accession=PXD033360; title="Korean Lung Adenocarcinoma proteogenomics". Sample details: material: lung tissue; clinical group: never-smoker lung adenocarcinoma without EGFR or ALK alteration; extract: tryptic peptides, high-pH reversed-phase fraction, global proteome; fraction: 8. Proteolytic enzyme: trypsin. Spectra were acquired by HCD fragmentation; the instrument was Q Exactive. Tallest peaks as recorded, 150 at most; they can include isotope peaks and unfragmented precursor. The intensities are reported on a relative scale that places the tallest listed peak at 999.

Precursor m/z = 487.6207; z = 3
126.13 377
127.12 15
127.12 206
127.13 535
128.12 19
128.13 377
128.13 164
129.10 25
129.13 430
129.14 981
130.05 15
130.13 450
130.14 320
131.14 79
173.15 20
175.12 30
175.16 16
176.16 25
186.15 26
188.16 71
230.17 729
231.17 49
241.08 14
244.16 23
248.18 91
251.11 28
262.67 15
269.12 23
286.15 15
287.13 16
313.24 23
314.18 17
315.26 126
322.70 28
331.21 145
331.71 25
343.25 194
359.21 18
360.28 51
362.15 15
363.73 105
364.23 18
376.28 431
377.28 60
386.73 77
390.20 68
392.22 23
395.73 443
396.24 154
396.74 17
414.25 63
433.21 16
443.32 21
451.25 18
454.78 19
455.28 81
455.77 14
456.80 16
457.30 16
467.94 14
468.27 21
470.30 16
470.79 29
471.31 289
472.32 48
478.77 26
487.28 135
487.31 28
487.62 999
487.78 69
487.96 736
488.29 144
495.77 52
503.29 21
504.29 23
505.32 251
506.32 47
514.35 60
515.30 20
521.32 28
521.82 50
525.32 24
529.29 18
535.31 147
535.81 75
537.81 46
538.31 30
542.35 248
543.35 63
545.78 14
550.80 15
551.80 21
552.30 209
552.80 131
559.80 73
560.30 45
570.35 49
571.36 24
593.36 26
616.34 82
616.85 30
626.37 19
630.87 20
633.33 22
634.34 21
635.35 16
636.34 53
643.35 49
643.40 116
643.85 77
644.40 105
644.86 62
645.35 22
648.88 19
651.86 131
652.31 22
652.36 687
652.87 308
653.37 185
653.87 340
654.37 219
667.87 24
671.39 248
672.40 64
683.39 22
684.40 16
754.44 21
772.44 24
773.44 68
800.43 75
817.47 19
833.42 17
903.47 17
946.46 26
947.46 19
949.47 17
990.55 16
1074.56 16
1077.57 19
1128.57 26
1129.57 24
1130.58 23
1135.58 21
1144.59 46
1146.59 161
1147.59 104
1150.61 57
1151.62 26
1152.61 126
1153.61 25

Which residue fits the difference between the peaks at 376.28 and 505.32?
gap=129.04; residue=glutamate (E); residue mass=129.04

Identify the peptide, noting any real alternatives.
* (+229.16)-LQAEEREK(+229.16) (high)

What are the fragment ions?
126.13 -> tag reporter, 127.12 -> tag reporter, 127.12 -> tag reporter, 127.13 -> tag reporter, 128.12 -> tag reporter, 128.13 -> tag reporter, 128.13 -> tag reporter, 129.13 -> tag reporter, 129.14 -> tag reporter, 130.13 -> tag reporter, 130.14 -> tag reporter, 131.14 -> tag reporter, 230.17 -> whole tag, 231.17 -> whole tag isotope, 244.16 -> y2-H2O++, 286.15 -> internal-ER, 315.26 -> a1, 322.70 -> y3-NH3++, 331.21 -> y3++, 331.71 -> y3++ isotope, 343.25 -> b1, 376.28 -> y1, 377.28 -> y1 isotope, 386.73 -> y4-H2O++, 395.73 -> y4++, 396.24 -> y4++ isotope, 396.74 -> y4++ 2nd isotope, 443.32 -> a2, 451.25 -> y5-H2O++, 471.31 -> b2, 472.32 -> b2 isotope, 478.77 -> b6++, 487.62 -> prec+++, 487.96 -> prec+++ isotope, 488.29 -> prec+++ 2nd isotope, 495.77 -> y6++, 505.32 -> y2, 506.32 -> y2 isotope, 514.35 -> a3, 525.32 -> b3-NH3, 542.35 -> b3, 543.35 -> b3 isotope, 550.80 -> y7-H2O++, 559.80 -> y7++, 560.30 -> y7++ isotope, 643.40 -> a4, 671.39 -> b4, 672.40 -> b4 isotope, 772.44 -> a5, 773.44 -> y4-NH3, 800.43 -> b5, 990.55 -> y6

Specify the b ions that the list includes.
b1, b2, b3, b4, b5 and b6.

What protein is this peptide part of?
Cingulin (CGN, Q9P2M7), residues 1061 to 1068.

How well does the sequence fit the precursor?
By calculation the m/z is 487.6206, which means an error of +0.2 ppm.

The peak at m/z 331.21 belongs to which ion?
The peak at m/z 331.21 is the ion y3++, which here means the last 3 residues (REK), charge 2+.